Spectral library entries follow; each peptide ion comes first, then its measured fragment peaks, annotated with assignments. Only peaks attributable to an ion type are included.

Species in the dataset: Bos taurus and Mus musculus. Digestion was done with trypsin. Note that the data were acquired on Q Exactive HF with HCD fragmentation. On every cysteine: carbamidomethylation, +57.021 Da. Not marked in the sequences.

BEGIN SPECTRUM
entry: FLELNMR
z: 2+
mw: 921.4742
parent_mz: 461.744
idx,M/Z,Relative intensity,assignment
1,84.0447,2,imm. E-H2O
2,86.0968,64,imm. L/I
3,87.0559,1,imm. N
4,102.0554,2,imm. E
5,104.0532,2,imm. M
6,112.0871,1,imm. R-NH3
7,120.0810,100,imm. F
8,158.0926,4,y1-NH3
9,175.1191,12,y1
10,200.1398,2,int LN-CO
11,215.1386,5,int LE-CO
12,228.1336,4,int LN
13,233.1648,66,a2
14,243.1324,2,int LE
15,246.0921,2,int NM
16,261.1599,12,b2
17,289.1328,4,y2-NH3
18,306.1598,3,y2
19,339.1674,3,int ELN-H2O
20,357.1792,2,int ELN
21,403.1756,5,y3-NH3
22,420.2013,6,y3
23,516.2651,2,y4-NH3
24,533.2862,18,y4
25,644.3242,6,y5-H2O
26,662.3344,46,y5
27,775.4114,6,y6
END SPECTRUM
Conf.: 99%

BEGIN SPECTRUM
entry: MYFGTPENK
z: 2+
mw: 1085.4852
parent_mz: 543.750
idx,M/Z,Relative intensity,assignment
1,84.0451,4,imm. E-H2O
2,84.0812,7,imm. K-NH3
3,104.0533,30,imm. M
4,120.0812,21,imm. F
5,129.1025,19,y1-H2O
6,130.0865,4,y1-NH3
7,136.0758,34,imm. Y
8,147.1123,8,y1
9,181.0976,3,int TP-H2O
10,199.1080,6,int TP
11,205.0957,3,int FG
12,209.0915,3,int PE-H2O
13,227.1021,15,int PE
14,243.1439,3,y2-H2O
15,244.1291,7,y4^2+
16,261.1562,23,y2
17,267.1163,100,a2
18,283.1435,11,int YF-CO
19,295.1115,19,b2
20,311.1376,4,int YF
21,341.1449,9,int PEN
22,372.1873,3,y3-H2O
23,442.1797,3,b3
24,469.2433,4,y4-H2O
25,470.2304,9,y4-NH3
26,487.2516,47,y4
27,588.2916,3,y5
28,627.3055,8,y6-H2O
29,645.3182,13,y6
30,774.3748,5,y7-H2O
31,792.3888,20,y7
END SPECTRUM
Conf.: 99%

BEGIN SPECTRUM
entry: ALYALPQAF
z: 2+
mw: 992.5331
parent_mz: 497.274
idx,M/Z,Relative intensity,assignment
1,70.0656,41,imm. P
2,86.0969,84,imm. L/I
3,120.0809,100,imm. F
4,136.0758,43,imm. Y
5,157.1335,63,a2
6,166.0865,93,y1
7,185.1282,29,b2
8,237.1227,26,y2
9,297.1568,38,int PQA
10,348.1898,67,b3
11,419.2279,32,b4
12,462.2318,42,y4
END SPECTRUM
Conf.: 99%

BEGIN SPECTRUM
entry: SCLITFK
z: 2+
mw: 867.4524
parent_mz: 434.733
idx,M/Z,Relative intensity,assignment
1,74.0607,8,imm. T
2,84.0813,19,imm. K-NH3
3,86.0968,100,imm. L/I
4,120.0809,26,imm. F
5,129.1026,33,y1-H2O
6,130.0863,21,y1-NH3
7,147.1126,38,y1
8,220.0752,10,a2
9,248.0698,35,b2
10,294.1815,33,y2
11,310.2126,12,int LIT-H2O
12,328.2213,10,int LIT
13,361.1538,7,b3
14,395.2292,38,y3
15,508.3118,19,y4
16,621.4021,20,y5
END SPECTRUM
Conf.: 98%

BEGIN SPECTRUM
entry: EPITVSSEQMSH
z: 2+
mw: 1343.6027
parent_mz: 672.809
idx,M/Z,Relative intensity,assignment
1,101.0714,10,imm. Q
2,102.0551,11,a1
3,104.0534,6,imm. M
4,110.0713,23,imm. H
5,156.0765,50,y1
6,173.1290,25,int TV-CO
7,183.1496,10,int PI-CO
8,187.1435,20,int IT-CO
9,189.0863,7,int SE-CO
10,197.1279,39,int IT-H2O
11,199.1077,19,a2
12,201.1232,11,int TV
13,209.0919,36,b2-H2O
14,211.1430,9,int PI
15,215.1394,22,int IT
16,217.0811,16,int SE
17,225.0982,9,y2-H2O
18,227.1024,11,b2
19,230.1125,6,int EQ-CO
20,243.1084,47,y2
21,258.1092,9,int EQ
22,260.1064,10,int QM
23,322.1759,6,b3-H2O
24,374.1491,22,y3
25,423.2220,37,b4-H2O
26,432.1723,13,int SSEQ
27,484.1930,9,y4-H2O
28,485.1833,11,y4-NH3
29,502.2072,8,y4
30,613.2436,6,y5-H2O
31,718.2883,20,y6
32,787.3016,11,y7-H2O
33,805.3141,100,y7
34,904.3793,34,y8
35,1005.4304,36,y9
36,1118.5177,6,y10
END SPECTRUM
Conf.: 99%